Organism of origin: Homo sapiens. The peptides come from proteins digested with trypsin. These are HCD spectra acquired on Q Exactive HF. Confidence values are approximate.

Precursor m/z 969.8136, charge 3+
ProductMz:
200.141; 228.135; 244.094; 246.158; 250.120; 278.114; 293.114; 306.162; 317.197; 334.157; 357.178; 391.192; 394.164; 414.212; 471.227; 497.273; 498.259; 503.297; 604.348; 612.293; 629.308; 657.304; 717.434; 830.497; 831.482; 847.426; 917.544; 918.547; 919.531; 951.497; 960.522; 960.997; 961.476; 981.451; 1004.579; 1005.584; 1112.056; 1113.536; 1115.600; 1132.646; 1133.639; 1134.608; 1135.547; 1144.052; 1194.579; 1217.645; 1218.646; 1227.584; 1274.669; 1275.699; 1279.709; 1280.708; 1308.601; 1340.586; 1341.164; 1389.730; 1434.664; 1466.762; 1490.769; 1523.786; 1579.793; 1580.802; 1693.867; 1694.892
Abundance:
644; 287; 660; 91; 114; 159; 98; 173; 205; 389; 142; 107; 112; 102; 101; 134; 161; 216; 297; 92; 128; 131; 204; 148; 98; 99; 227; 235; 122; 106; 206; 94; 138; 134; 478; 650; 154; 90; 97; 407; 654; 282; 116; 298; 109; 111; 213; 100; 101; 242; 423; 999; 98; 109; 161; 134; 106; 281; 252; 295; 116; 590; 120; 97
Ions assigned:
200.141,a2
228.135,b2
391.192,b3
981.451,y8-NH3
1112.056,b20 2+
1135.547,y20-NH3 2+
1144.052,y20 2+
1194.579,y21 2+
1434.664,y12
Ranking:
  [Carbamidomethyl]-GIYETPAGTILYHAHLDIEAFTM[Oxidation]DR | 25%
  other | 75%